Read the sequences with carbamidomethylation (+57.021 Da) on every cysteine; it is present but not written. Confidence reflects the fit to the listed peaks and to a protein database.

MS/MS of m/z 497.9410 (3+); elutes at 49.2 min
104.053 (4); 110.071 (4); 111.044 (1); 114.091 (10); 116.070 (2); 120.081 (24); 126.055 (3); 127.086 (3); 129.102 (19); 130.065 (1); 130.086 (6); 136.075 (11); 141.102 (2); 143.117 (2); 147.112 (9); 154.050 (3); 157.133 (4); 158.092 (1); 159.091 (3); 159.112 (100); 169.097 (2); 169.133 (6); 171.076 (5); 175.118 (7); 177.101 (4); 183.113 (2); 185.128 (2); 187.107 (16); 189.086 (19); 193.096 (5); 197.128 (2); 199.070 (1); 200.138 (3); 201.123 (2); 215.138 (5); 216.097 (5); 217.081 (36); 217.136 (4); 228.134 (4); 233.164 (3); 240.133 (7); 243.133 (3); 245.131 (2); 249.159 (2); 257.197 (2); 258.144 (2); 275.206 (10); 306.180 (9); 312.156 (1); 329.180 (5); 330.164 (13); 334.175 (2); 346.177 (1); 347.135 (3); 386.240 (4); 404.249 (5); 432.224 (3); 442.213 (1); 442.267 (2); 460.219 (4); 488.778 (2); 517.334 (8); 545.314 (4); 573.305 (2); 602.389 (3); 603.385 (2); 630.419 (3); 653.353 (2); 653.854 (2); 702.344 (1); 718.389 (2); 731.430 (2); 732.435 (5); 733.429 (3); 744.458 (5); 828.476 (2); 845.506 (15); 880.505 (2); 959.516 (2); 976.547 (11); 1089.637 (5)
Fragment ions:
y1 147.112
y2 275.206
y3 404.249
y4 517.334
y5 630.419
y6 744.458
y7 845.506
y8 976.547
y8++ 488.778
y9 1089.637
y9++ 545.314
y11++ 653.353
b2 187.107
y1-H2O 129.102
y1-NH3 130.086
y2-H2O 257.197
y3-H2O 386.240
y7-NH3 828.476
y8-NH3 959.516
b2-H2O 169.097
a2 159.112
SE-CO internal 189.086
SE-H2O internal 199.070
NI-CO internal 200.138
EL-CO internal 215.138
TN internal 216.097
SE internal 217.081
LM-CO internal 217.136
NI internal 228.134
EK-H2O internal 240.133
EL internal 243.133
LM internal 245.131
EK internal 258.144
SEL-H2O internal 312.156
TNI internal 329.180
SEL internal 330.164
LMT internal 346.177
MTN internal 347.135
TNII internal 442.267
LMTN internal 460.219
immonium M 104.053
y11++ M+1 653.854
Peptide candidates:
1) SVSELMTNIIEKK: high, 99%
Precursor mass error: -0.2 ppm
From protein: Uncharacterized protein (PTTT1_LOCUS12891, A0A8J9S1Z5)
Taxon: Phaeodactylum tricornutum
Observed mass: 1490.801 Da
Order not shown by the fragments: S1-V2, S3-E4

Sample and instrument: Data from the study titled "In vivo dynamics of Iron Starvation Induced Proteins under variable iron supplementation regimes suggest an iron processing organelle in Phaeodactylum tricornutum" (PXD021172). Organism: Phaeodactylum tricornutum. Sample conditions: material: cells. The digesting enzyme was trypsin. The measurements were made on Q Exactive Plus.